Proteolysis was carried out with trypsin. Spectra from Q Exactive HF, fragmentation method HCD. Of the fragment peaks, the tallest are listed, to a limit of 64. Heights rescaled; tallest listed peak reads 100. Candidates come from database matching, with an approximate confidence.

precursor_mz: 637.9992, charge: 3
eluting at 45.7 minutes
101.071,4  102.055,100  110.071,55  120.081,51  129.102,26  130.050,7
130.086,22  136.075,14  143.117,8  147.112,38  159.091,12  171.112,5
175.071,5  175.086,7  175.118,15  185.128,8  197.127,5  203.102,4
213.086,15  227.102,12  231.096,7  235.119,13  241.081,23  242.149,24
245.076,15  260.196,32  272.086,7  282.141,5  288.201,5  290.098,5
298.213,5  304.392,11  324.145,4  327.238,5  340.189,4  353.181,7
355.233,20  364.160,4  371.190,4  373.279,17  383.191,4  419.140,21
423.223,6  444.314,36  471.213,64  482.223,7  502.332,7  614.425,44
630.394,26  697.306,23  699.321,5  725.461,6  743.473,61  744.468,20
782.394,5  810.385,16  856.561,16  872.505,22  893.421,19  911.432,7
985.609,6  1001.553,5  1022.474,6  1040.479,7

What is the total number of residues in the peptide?
Its length is 16 residues.

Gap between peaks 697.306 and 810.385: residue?
The gap comes to 113.079. The residue that fits is leucine or isoleucine (L/I), residue mass 113.084.

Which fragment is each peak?
147.112: y1 +K
260.196: y2 +I
373.279: y3 +L
444.314: y4 +A
614.425: y6 +GI
743.473: y7 +E
872.505: y8 +E
1001.553: y9 +E
471.213: b3 +FWH
697.306: b5 +PE
810.385: b6 +L
911.432: b7 +T
1040.479: b8 +E
129.102: y1-H2O
130.086: y1-NH3
725.461: y7-H2O
227.102: b3-H2O 2+
893.421: b7-H2O
1022.474: b8-H2O
782.394: a6
143.117: int GI-CO
171.112: int GI
185.128: int IA
203.102: int TE-CO
213.086: int TE-H2O
231.096: int TE
235.119: int HP
242.149: int GIA
298.213: int IAL
324.145: int WH
355.233: int GIAL
364.160: int HPE
371.190: int EGIA
699.321: int PELTEE
102.055: imm. E
110.071: imm. H
120.081: imm. F
159.091: imm. W

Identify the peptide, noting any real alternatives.
FWHPELTEEEGIALIK
Confidence: high, 99%
Alternative assignments: none

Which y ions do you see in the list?
y1, y2, y3, y4, y6, y7, y8 and y9.

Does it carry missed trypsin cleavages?
Count: 0.

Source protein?
Proteasome subunit beta (PCOR1329_LOCUS5335, A0ABN9PRK6, Prorocentrum cordatum), residues 88 to 103.